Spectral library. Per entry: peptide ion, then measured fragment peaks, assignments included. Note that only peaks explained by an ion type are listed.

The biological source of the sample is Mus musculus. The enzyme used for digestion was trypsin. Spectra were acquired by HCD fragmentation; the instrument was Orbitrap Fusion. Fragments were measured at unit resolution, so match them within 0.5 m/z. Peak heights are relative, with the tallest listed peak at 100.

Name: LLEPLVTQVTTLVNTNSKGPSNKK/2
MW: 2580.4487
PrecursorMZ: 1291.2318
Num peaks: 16
129.10 11 y1-H2O
566.39 12 b5
630.40 22 y6
637.44 12 a6 or y12++
665.49 20 b6
766.49 11 b7
845.58 17 y8
959.38 24 y18++ or y9
993.55 11 b9
1008.65 15 y19++
1113.87 100 y21++
1174.56 30 y11
1175.48 16 y11 isotope
1273.75 38 y12
1281.99 48 prec-H2O++
1386.81 13 y13
Probability: 99%